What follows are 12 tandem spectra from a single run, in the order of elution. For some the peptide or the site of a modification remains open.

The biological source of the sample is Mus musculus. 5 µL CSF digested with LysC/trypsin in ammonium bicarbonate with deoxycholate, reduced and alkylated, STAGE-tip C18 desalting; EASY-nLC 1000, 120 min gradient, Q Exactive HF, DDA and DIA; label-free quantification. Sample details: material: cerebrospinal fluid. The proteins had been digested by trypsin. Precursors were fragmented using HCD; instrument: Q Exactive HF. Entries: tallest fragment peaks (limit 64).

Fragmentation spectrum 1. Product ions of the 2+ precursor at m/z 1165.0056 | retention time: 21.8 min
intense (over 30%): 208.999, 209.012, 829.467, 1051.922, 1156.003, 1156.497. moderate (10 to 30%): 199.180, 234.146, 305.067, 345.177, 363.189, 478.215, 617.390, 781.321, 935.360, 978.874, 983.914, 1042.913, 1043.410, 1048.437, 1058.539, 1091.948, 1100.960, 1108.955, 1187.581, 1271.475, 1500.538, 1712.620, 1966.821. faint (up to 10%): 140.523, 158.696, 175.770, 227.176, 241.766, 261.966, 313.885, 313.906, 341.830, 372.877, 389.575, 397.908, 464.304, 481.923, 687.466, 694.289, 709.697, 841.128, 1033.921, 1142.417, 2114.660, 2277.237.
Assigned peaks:
y2 +SK: 234.146
y3 +E: 363.189
y4 +D: 478.215
y6 +SE: 694.289
y7 +S: 781.321
y10 +SC(+57.02)N: 1142.417
y11 +E: 1271.475
y13 +ND: 1500.538
y15 +PD: 1712.620
y18++ +PHR: 1051.922
b2 +IL: 227.176
b5 +PHR: 617.390
b7 +PD: 829.467
b9 +ND: 1058.539
b10 +E: 1187.581
b17: 1966.821
b17++: 983.914
b18++ +E: 1048.437
b19++ +S: 1091.948
y3-H2O: 345.177
y18-H2O++: 1042.913
y18-NH3++: 1043.410
a2: 199.180
p-H2O++: 1156.003
p-NH3++: 1156.497
Suggested sequence: ILPHRPDNDESC(+57.02)NSSEDESK - confident
PTMs: carbamidomethylation on C12 | Source protein: Autotaxin (Enpp2, Q9R1E6)

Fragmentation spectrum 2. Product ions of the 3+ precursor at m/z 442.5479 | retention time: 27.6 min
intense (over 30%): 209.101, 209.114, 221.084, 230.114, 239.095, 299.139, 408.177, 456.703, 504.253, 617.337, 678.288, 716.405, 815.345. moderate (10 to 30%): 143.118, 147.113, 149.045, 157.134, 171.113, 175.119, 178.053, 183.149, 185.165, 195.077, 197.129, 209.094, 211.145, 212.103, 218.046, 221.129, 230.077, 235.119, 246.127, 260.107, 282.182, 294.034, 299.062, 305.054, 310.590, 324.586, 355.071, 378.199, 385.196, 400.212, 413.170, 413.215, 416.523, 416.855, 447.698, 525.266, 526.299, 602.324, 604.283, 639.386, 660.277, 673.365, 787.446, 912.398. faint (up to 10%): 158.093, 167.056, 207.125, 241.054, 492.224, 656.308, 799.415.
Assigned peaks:
y1 +R: 175.119
y5: 678.288
y6 +H: 815.345
y6++: 408.177
y7 +P: 912.398
y7++: 456.703
y8++ +A: 492.224
b2 +TQ: 230.114
y1-NH3: 158.093
y3-NH3++: 209.101
y5-H2O: 660.277
y7-H2O++: 447.698
y10-NH3++: 604.283
b2-H2O: 212.103
LAP internal: 282.182
Suggested sequence: TQLAPHS(+27.99)EQMR - fairly confident
PTMs: formylation on S7 | Source protein: Apolipoprotein A-I (Apoa1, Q00623)

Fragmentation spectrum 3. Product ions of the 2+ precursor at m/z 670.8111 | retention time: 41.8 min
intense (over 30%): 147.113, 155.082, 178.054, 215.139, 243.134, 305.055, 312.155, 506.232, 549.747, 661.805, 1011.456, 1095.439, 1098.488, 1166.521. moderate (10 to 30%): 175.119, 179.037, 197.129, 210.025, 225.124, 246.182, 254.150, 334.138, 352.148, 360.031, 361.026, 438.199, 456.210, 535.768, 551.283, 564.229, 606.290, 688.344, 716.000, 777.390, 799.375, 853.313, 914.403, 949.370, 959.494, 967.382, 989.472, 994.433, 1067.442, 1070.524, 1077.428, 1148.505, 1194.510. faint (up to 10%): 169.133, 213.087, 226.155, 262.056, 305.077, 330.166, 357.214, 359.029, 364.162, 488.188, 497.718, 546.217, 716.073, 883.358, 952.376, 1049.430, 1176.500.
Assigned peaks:
y1 +K: 147.113
y2 +V: 246.182
y7: 777.390
y8 +D(+21.98): 914.403
y9 +P: 1011.456
y9++: 506.232
y10 +S: 1098.488
y10++: 549.747
y11++ +L: 606.290
b2 +EL: 243.134
b3 +S: 330.166
b5 +PD(+21.98): 564.229
b9: 967.382
b10 +Q: 1095.439
b11 +V: 1194.510
y3-NH3: 357.214
y9-NH3: 994.433
y9-NH3++: 497.718
b2-H2O: 225.124
b3-H2O: 312.155
b5-H2O: 546.217
b9-H2O: 949.370
b10-H2O: 1077.428
b11-H2O: 1176.500
a2: 215.139
a10: 1067.442
a11: 1166.521
p-H2O++: 661.805
Suggested sequence: ELSPDGTMNQVK with a sodium ion in place of a proton (+21.982 Da); the site is not settled - fairly confident
Source protein: Apolipoprotein D (Apod, P51910)

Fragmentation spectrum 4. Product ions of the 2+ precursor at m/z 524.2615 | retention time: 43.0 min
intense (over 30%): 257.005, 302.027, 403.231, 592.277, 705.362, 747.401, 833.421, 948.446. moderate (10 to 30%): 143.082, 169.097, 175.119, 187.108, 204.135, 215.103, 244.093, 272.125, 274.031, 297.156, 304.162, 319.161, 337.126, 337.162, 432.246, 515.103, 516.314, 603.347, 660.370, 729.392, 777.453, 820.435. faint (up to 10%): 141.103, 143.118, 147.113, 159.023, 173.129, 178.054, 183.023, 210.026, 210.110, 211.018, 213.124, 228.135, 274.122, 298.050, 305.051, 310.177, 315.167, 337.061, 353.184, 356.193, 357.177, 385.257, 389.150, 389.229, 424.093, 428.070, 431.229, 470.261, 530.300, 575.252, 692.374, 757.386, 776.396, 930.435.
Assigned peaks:
y1 +K(+57.02): 204.135
y2 +D: 319.161
y3 +L: 432.246
y4 +C(+57.02): 592.277
y5 +L: 705.362
y5++: 353.184
y6 +A: 776.396
y7 +G: 833.421
y8 +D: 948.446
b2 +VD: 215.103
b3 +G: 272.125
y4-NH3: 575.252
y8-H2O: 930.435
a2: 187.108
DGA internal: 244.093
DGAL internal: 357.177
C(+57.02)LD internal: 389.150
Suggested sequence: VDGALC(+57.02)LDK(+57.02) - leaning

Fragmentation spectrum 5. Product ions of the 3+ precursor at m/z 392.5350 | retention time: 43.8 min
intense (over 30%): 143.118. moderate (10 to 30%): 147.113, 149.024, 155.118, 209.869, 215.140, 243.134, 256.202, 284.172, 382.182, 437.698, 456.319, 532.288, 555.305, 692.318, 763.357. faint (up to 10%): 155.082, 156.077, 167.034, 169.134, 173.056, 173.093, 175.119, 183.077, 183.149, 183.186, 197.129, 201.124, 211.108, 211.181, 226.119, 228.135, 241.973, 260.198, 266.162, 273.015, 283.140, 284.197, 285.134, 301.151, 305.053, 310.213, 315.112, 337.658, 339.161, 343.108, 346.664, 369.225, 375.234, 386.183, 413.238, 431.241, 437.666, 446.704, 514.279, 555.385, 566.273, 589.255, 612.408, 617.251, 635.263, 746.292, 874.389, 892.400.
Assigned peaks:
y1 +K: 147.113
y2 +H: 284.172
y3 +F: 431.241
y4 +T: 532.288
y5 +C(+57.02): 692.318
y5++: 346.664
y6 +A: 763.357
y6++: 382.182
y7 +E: 892.400
y7++: 446.704
b2 +(+57.02)-LL: 284.197
b3 +E: 413.238
y2-H2O: 266.162
y4-H2O: 514.279
y5-H2O++: 337.658
y7-H2O: 874.389
y7-H2O++: 437.698
a1: 143.118
a2: 256.202
LE-CO internal: 215.140
LE internal: 243.134
FH internal: 285.134
TFH internal: 386.183
Suggested sequence: (+57.02)-LLEAC(+57.02)TFHK - leaning

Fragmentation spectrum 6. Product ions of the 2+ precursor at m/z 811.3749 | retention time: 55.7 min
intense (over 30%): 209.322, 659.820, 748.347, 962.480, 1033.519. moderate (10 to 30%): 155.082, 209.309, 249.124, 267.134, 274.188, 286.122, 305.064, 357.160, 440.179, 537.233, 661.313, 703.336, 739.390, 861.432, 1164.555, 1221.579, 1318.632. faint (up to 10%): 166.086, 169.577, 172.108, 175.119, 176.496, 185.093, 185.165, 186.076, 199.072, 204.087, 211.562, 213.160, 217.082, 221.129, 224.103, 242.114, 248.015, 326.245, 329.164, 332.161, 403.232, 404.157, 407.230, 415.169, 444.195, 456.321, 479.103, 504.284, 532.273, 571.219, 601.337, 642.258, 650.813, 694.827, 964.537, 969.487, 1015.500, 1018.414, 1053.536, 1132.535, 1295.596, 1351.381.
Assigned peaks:
y1 +R: 175.119
y2 +V: 274.188
y3 +E: 403.232
y4 +E: 532.273
y5 +E: 661.313
y6 +S: 748.347
y7 +L: 861.432
y8 +T: 962.480
y9 +A: 1033.519
y10 +M: 1164.555
y11 +G: 1221.579
y12 +P: 1318.632
y12++: 659.820
y13++ +S: 703.336
b2 +ES: 217.082
y9-H2O: 1015.500
y12-H2O++: 650.813
y13-NH3++: 694.827
b2-H2O: 199.072
b5-H2O: 440.179
b6-H2O: 571.219
b7-H2O: 642.258
PG internal: 155.082
SP internal: 185.093
SPG-H2O internal: 224.103
SPG internal: 242.114
PGM internal: 286.122
PGMA internal: 357.160
Suggested sequence: ESSPGMATLSEEEVR - confident
PTMs: none | Source protein: Calcitonin (Calca, P70160)

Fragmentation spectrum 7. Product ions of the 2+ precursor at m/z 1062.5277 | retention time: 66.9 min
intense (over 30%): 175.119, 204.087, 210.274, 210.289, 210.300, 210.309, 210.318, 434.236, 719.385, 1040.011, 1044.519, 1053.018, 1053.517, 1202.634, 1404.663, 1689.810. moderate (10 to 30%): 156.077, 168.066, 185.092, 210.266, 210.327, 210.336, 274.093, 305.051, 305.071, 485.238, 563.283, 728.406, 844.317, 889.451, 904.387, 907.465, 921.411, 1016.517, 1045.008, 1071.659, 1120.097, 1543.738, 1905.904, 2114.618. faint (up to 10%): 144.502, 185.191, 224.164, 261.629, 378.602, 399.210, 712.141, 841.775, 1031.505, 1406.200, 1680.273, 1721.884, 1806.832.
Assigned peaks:
y1 +R: 175.119
y4 +GTT: 434.236
y8: 921.411
y12: 1404.663
b5: 563.283
b6 +R: 719.385
b10: 1202.634
b14: 1689.810
y8-NH3: 904.387
b13-NH3: 1543.738
p-H2O++: 1053.018
p-NH3++: 1053.517
Suggested sequence: YGQTLRPIC(+57.02)LPC(+57.02)TEGTTR selected as M+1 - fairly confident
PTMs: carbamidomethylation on C9 and carbamidomethylation on C12

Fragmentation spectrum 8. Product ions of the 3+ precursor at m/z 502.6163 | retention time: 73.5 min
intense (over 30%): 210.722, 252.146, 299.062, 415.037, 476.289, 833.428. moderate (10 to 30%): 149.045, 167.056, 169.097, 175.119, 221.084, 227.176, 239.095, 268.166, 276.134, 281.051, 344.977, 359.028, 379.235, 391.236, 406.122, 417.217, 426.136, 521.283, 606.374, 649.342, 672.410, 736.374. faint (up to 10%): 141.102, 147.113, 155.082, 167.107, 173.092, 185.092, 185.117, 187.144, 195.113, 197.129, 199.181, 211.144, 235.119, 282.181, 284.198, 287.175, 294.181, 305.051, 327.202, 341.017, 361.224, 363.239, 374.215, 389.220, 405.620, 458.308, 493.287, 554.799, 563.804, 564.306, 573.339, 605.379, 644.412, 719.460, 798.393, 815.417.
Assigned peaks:
y1 +R: 175.119
y3 +QA: 374.215
y4 +F: 521.283
y5 +Q: 649.342
y6 +S: 736.374
y7 +P: 833.428
y7++: 417.217
y10++ +PPV: 563.804
b2 +AP: 169.097
b3 +L: 282.181
b4 +P: 379.235
b5 +P: 476.289
b6 +P: 573.339
b7 +V: 672.410
y7-H2O: 815.417
y10-H2O++: 554.799
b4-H2O: 361.224
a2: 141.102
a7: 644.412
PPV internal: 294.181
PPPV internal: 391.236
y10++ isotope: 564.306
Suggested sequence: APLPPPVPSQFQAR selected as M+1 - confident
PTMs: none | Source protein: Neurosecretory protein VGF (Vgf, Q0VGU4)

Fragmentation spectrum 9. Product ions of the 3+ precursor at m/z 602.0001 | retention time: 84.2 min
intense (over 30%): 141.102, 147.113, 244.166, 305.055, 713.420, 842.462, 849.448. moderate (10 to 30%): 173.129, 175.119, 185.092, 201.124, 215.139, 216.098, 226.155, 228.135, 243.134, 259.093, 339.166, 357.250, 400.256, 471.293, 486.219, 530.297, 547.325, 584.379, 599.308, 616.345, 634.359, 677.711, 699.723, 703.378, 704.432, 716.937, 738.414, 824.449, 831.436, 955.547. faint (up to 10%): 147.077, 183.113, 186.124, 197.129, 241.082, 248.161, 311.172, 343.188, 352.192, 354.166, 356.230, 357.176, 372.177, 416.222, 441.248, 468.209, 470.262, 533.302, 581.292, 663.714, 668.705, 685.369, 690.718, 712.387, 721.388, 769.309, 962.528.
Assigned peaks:
y1 +K: 147.113
y2 +P: 244.166
y3 +L: 357.250
y4 +N: 471.293
y5 +L: 584.379
y6 +E: 713.420
y7 +E: 842.462
y8 +I: 955.547
b1 +(+57.02)-K: 186.124
b3 +TL: 400.256
b4 +F: 547.325
b5 +S: 634.359
b6 +S: 721.388
b7 +Q: 849.448
b8 +I: 962.528
y2-H2O: 226.155
y7-H2O: 824.449
y9-H2O++: 533.302
b4-NH3: 530.297
b5-H2O: 616.345
b6-H2O: 703.378
b6-H2O++: 352.192
b7-H2O: 831.436
b7-H2O++: 416.222
TL-H2O internal: 197.129
TL internal: 215.139
SQ internal: 216.098
LN internal: 228.135
EE-H2O internal: 241.082
IE internal: 243.134
EE internal: 259.093
ELN-H2O internal: 339.166
IEE-H2O internal: 354.166
ELN internal: 357.176
IEE internal: 372.177
ELNL internal: 470.262
EELN internal: 486.219
Suggested sequence: (+57.02)-KTLFSSQIEELNLPK - tentative; or K(+57.02)TLFSSQIEELNLPK - doubtful
These differ only in where the modification sits.
Source protein: Serine (or cysteine) peptidase inhibitor, clade A, member 3K (Serpina3k, A0A0R4J0I1)

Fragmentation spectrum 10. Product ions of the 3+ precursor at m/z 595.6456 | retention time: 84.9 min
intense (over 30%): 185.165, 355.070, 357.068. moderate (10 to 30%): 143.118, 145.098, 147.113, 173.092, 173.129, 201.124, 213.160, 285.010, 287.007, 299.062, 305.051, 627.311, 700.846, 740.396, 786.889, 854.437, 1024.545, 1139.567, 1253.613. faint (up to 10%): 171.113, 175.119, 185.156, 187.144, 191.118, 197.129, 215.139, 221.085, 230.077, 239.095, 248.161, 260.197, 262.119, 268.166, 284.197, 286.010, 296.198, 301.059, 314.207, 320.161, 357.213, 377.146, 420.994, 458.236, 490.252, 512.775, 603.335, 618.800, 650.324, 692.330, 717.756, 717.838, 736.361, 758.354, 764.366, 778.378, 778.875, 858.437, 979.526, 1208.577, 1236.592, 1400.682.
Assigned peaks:
y1 +K: 147.113
y2 +L: 260.197
y4 +DS(+27.99): 490.252
y5 +L: 603.335
y6 +H: 740.396
y7 +N: 854.437
y9 +GL: 1024.545
y9++: 512.775
y10 +D: 1139.567
y11 +N: 1253.613
y11++: 627.311
y12 +F: 1400.682
y12++: 700.846
y13++ +A: 736.361
y14++ +T: 786.889
b2 +VI: 213.160
b3 +T: 314.207
y3-H2O: 357.213
y11-NH3: 1236.592
y11-NH3++: 618.800
y12-NH3++: 692.330
y14-NH3++: 778.378
b3-H2O: 296.198
a2: 185.165
GL-CO internal: 143.118
TA-CO internal: 145.098
GL internal: 171.113
TA internal: 173.092
IT-CO internal: 187.144
IT-H2O internal: 197.129
IT internal: 215.139
ND internal: 230.077
FN internal: 262.119
TAF internal: 320.161
FND internal: 377.146
y14-NH3++ isotope: 778.875
Suggested sequence: VITAFNDGLNHLDS(+27.99)LK - fairly confident
PTMs: formylation on S14

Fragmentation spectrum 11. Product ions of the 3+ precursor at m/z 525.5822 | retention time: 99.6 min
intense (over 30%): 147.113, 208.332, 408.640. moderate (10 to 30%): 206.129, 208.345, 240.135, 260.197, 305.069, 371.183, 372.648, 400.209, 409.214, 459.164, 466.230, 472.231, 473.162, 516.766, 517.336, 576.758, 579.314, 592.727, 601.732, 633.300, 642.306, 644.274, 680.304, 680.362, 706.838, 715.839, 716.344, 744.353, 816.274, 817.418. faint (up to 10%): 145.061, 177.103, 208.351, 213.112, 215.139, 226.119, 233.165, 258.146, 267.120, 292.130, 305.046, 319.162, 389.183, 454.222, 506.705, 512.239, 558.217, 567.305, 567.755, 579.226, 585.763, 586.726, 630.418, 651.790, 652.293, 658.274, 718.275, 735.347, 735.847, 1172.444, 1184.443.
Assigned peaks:
y1 +K: 147.113
y2 +L: 260.197
y5 +GSI: 517.336
y6 +L: 630.418
y10++: 585.763
y11++ +I: 642.306
y12++ +F: 715.839
y13++ +G: 744.353
b2 +SG: 145.061
b3 +F: 292.130
b7: 816.274
y9-H2O++: 512.239
y10-H2O++: 576.758
y11-H2O++: 633.300
y12-H2O++: 706.838
y13-H2O++: 735.347
b11-H2O: 1184.443
LGS-H2O internal: 240.135
LGS internal: 258.146
y12++ isotope: 716.344
y13-H2O++ isotope: 735.847
Suggested sequence: SGFIEEDELGSILK with a calcium ion in place of two protons (+37.947 Da); the site is not settled - fairly confident
Source protein: Parvalbumin alpha (Pvalb, P32848)

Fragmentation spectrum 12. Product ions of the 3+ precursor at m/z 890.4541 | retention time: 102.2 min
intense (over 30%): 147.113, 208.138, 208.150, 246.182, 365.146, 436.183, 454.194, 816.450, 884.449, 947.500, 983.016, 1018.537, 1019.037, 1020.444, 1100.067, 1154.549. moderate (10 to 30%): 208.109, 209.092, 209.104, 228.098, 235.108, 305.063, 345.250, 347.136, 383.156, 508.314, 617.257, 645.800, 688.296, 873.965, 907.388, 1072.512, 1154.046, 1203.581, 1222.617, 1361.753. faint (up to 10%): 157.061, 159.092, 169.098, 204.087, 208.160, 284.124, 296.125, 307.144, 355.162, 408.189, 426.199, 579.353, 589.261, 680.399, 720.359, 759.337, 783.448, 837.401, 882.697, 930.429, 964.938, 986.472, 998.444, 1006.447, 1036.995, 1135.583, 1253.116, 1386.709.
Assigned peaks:
y1 +K: 147.113
y2 +V: 246.182
y3 +V: 345.250
y4 +Y: 508.314
y5 +A: 579.353
y6 +T: 680.399
y12: 1361.753
y14++ +NR: 816.450
y15++ +N(+0.98): 873.965
y16++ +F: 947.500
y17++ +A: 983.016
y18++ +A: 1018.537
y19++ +Y: 1100.067
y20++ +A: 1135.583
y22++ +SS: 1222.617
b2-H2O: 208.109
b2-NH3: 209.092
b3-NH3: 296.125
b4-NH3: 383.156
b5-NH3: 454.194
b6-NH3: 617.257
b7-NH3: 688.296
b8-NH3: 759.337
b10-H2O: 1020.444
b12-H2O++: 645.800
b17-NH3++: 930.429
b18-H2O++: 986.472
b19-H2O++: 1036.995
b20-H2O++: 1072.512
b21-H2O++: 1154.046
b21-NH3++: 1154.549
b22-H2O++: 1203.581
b23-H2O++: 1253.116
p-H2O+++: 884.449
AY internal: 235.108
Imm-W: 159.092
y18++ isotope: 1019.037
Suggested sequence: QPSSAYAAFN(+0.98)NRPPSTWLTAYVVK - fairly confident
PTMs: deamidation on N10 | Source protein: Complement C3 (C3, P01027)